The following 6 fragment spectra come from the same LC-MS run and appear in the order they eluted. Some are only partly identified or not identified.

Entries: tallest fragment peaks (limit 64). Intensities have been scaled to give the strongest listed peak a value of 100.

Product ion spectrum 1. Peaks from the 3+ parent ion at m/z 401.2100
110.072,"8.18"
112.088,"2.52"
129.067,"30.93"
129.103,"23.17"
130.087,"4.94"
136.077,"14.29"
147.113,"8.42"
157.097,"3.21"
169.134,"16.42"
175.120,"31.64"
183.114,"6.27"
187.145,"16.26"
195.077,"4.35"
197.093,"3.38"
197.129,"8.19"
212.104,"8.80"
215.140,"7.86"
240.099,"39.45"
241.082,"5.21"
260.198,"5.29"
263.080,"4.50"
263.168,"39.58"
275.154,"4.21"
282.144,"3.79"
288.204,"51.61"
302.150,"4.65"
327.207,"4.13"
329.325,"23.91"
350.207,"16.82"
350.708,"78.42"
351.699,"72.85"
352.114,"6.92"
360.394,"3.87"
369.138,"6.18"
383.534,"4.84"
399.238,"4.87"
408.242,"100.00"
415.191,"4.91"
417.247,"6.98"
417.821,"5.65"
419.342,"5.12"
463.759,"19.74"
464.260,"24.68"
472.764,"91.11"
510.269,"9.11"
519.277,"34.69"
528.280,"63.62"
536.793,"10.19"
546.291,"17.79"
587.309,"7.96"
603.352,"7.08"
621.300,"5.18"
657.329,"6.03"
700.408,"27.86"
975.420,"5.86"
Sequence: EQELREEIR
Estimated confidence: 90%
Intensity explained: 51%
Protein: Centrosomal protein of 131 kDa (CEP131, Q9UPN4)
Location: 885-893
What each peak is: y(1) 175.12 | y(2) 288.20 | y(3) 417.25 | y(4) 546.29 | y(5)^2 351.70 | y(6)^2 408.24 | y(7)^2 472.76 | y(8)^2 536.79 | y(3)-18 399.24 | y(4)-18 528.28 | y(7)-18^2 463.76 | b(2)-18 240.10 | b(2)-17 241.08 | b(3)-18 369.14 | R-17 immonium 112.09

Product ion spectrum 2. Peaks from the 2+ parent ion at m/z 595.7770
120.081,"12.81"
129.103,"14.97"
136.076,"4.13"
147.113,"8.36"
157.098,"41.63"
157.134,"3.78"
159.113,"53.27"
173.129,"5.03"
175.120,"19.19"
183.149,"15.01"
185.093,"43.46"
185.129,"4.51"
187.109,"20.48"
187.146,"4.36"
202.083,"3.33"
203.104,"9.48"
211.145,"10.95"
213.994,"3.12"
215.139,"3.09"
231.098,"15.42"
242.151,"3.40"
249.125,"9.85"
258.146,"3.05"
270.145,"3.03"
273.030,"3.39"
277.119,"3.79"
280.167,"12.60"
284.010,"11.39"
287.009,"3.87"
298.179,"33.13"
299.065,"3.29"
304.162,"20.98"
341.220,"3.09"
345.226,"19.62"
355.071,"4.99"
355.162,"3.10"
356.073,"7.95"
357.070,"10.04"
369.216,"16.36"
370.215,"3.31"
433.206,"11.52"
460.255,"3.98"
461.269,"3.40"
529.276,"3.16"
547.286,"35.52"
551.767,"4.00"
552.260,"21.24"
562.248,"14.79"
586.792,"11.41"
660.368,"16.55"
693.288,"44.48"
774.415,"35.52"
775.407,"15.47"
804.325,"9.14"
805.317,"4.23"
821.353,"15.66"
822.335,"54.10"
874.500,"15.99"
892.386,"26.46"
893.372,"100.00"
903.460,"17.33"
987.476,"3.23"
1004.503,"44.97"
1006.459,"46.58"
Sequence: SPLAQ[Deamidated]MEEER
Estimated confidence: 90%
Intensity explained: 51%
Protein: Septin-7 (SEPTIN7, Q16181)
Location: 334-343
What each peak is: y(1) 175.12 | y(2) 304.16 | y(3) 433.21 | y(4) 562.25 | y(5) 693.29 | y(6) 822.34 | y(7) 893.37 | y(8) 1006.46 | y(9)^2 552.26 | b(2) 185.09 | b(3) 298.18 | b(4) 369.22 | y(6)-18 804.33 | y(6)-17 805.32 | b(3)-18 280.17 | a(2) 157.10 | a(4) 341.22 | internal LA-28 157.13 | internal PL-28 183.15 | internal LA 185.13 | internal PL 211.15

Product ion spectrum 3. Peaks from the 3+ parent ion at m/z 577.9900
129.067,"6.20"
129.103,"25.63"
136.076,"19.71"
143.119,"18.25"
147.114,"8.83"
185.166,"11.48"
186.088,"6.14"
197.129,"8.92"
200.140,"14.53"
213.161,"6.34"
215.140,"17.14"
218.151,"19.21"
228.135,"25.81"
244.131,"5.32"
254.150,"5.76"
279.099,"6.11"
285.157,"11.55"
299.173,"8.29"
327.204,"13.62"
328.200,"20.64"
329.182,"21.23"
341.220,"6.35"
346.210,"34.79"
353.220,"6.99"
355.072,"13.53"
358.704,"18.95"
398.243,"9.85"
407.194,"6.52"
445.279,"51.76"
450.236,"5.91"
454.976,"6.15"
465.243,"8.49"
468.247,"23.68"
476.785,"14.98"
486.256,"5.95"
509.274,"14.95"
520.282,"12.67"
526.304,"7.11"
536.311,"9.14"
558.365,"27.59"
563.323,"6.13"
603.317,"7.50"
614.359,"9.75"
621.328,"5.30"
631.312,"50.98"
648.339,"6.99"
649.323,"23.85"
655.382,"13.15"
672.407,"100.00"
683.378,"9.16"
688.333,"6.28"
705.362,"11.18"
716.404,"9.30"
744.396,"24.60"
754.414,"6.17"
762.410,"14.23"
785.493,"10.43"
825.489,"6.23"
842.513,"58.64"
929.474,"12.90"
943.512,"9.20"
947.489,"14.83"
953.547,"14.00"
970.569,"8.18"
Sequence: EIKN[Deamidated]YIQGINLVQAK
Estimated confidence: 90%
Intensity explained: 79%
Protein: Large ribosomal subunit protein bL12m (MRPL12, P52815)
Location: 148-162
What each peak is: y(1) 147.11 | y(2) 218.15 | y(3) 346.21 | y(4) 445.28 | y(5) 558.37 | y(6) 672.41 | y(7) 785.49 | y(8) 842.51 | y(9) 970.57 | b(4) 486.26 | b(5) 649.32 | b(6) 762.41 | b(8) 947.49 | y(1)-18 129.10 | y(2)-18 200.14 | y(3)-18 328.20 | y(3)-17 329.18 | y(6)-17 655.38 | y(8)-17 825.49 | y(9)-17 953.55 | b(3)-18 353.22 | b(4)-18 468.25 | b(5)-18 631.31 | b(6)-18 744.40 | b(8)-18 929.47 | b(8)-18^2 465.24 | a(2) 215.14 | a(5) 621.33 | internal LV-28 185.17 | internal QG 186.09 | internal LV 213.16 | internal IN 228.14 | internal KN[Deamidated] 244.13 | internal N[Deamidated]Y 279.10 | internal GIN 285.16 | internal IQG 299.17 | internal NLV 327.20 | internal INL 341.22 | internal GINL 398.24 | internal KN[Deamidated]Y 407.19 | internal IKN[Deamidated]Y 520.28 | Y immonium 136.08

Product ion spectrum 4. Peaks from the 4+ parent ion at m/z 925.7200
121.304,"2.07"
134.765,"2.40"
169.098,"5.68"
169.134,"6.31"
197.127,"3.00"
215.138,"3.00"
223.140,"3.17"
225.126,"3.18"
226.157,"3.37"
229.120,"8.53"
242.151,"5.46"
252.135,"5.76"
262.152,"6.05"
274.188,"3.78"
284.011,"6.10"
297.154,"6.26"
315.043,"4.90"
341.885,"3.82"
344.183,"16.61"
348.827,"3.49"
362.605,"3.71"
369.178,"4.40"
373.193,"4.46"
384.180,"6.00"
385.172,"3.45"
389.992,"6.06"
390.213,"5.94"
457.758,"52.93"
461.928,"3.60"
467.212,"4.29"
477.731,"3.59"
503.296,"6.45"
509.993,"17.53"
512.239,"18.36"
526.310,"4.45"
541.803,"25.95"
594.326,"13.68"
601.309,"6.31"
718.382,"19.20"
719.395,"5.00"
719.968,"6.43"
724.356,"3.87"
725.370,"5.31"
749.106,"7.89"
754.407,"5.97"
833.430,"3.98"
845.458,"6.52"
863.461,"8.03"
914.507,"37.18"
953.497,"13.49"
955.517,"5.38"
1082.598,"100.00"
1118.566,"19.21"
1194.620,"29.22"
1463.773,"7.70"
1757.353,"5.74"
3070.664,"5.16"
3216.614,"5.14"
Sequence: VEIQMPKPAEAPTAPSPAQTLENSEPAPVSQLQSR with an M+1 precursor
Estimated confidence: 50%
Close rivals: VEIQMPKPAEAPTAPSPAQTLEN[Deamidated]SEPAPVSQLQSR [20%]; VEIQMPKPAEAPTAPSPAQ[Deamidated]TLENSEPAPVSQLQSR [15%]
Protein: Septin-9 (SEPTIN9, Q9UHD8)
Location: 188-222
What each peak is under the best match: y(2) 262.15 | y(3) 390.21 | y(4) 503.30 | y(6) 718.38 | y(8) 914.51 | y(8)^2 457.76 | y(10) 1082.60 | y(10)^2 541.80 | y(21)^2 1118.57 | b(2) 229.12 | b(5) 601.31 | b(11) 1194.62 | b(14) 1463.77 | internal PA 169.10 | internal PV-28 169.13 | internal PV 197.13 | internal TL 215.14 | internal PK 226.16 | internal IQ 242.15 | internal PAQ 297.15 | internal TLE 344.18 | internal PAEA 369.18 | internal IQM 373.19 | internal SEPA 385.17 | internal PKPAEA 594.33

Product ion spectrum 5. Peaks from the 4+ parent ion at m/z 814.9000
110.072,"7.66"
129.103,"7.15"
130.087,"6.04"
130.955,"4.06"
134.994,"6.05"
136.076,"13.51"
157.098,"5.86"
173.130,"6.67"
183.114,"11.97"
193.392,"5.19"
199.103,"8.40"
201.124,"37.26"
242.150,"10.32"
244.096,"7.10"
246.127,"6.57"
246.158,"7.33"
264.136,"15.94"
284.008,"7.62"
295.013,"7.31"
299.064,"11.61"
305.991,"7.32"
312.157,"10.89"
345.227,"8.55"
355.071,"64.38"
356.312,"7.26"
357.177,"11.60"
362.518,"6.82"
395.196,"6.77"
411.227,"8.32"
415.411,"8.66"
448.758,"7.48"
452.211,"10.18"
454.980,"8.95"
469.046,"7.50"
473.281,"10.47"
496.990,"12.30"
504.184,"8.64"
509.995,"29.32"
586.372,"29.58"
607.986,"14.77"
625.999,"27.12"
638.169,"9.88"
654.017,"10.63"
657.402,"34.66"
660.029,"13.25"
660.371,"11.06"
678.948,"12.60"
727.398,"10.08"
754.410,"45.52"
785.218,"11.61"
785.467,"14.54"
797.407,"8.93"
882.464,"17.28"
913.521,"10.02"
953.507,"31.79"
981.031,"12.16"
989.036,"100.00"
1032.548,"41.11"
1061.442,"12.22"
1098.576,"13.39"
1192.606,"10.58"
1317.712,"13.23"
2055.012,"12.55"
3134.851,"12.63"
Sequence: EVTTGADSNGEMSPAELLHFQQQQALQVAR with an M+1 precursor
Estimated confidence: 85%
Close rivals: EVTTGADSN[Deamidated]GEMSPAELLHFQQQQALQVAR [5%]
Intensity explained: 36%
Protein: Forkhead box protein P4 (FOXP4, Q8IVH2)
Location: 45-74
What each peak is under the best match: y(2) 246.16 | y(3) 345.23 | y(4) 473.28 | y(5) 586.37 | y(6) 657.40 | y(7) 785.47 | y(8) 913.52 | y(12)^2 727.40 | y(17)^2 989.04 | y(18)^2 1032.55 | b(11) 1061.44 | y(8)-17^2 448.76 | b(3)-18 312.16 | a(2) 201.12 | internal PAEL 411.23 | H immonium 110.07

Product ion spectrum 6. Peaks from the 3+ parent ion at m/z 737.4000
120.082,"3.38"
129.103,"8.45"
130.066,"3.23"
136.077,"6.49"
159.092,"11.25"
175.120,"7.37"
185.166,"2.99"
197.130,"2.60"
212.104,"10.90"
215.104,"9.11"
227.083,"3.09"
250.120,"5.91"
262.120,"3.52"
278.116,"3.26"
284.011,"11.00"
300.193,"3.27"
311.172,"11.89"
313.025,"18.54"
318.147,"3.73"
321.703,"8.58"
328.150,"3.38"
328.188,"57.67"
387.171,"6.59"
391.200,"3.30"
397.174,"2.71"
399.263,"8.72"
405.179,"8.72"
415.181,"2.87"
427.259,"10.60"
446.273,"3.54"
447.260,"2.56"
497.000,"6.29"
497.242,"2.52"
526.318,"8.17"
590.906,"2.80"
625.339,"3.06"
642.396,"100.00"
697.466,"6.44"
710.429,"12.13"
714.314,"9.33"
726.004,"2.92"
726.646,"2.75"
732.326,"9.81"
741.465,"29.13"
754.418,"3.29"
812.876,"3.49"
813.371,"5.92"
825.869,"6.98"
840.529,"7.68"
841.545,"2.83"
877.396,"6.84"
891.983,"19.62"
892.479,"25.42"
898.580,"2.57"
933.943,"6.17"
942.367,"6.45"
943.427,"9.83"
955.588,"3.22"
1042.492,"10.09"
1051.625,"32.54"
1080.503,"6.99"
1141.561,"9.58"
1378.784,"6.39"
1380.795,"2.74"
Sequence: VDLVPGYSPTEPNVVPVSALR with an M+1 precursor
Estimated confidence: 90%
Intensity explained: 62%
Protein: Putative GTP-binding protein 6 (GTPBP6, O43824)
Location: 420-440
What each peak is: y(1) 175.12 | y(4) 446.27 | y(6) 642.40 | y(6)^2 321.70 | y(7) 741.47 | y(8) 840.53 | y(10) 1051.63 | y(10)^2 526.32 | y(13) 1378.78 | y(17)^2 891.98 | b(2) 215.10 | b(3) 328.19 | b(4) 427.26 | a(3) 300.19 | a(4) 399.26 | internal VP 197.13 | internal PN 212.10 | internal PNV 311.17 | internal PGY 318.15 | internal PTE 328.15 | internal PGYS 405.18 | internal SPTE 415.18 | Y immonium 136.08 | y(17)^2 M+1 892.48

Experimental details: The sample was sourced from Homo sapiens. The digestion used trypsin. Tandem mass spectra were obtained by HCD.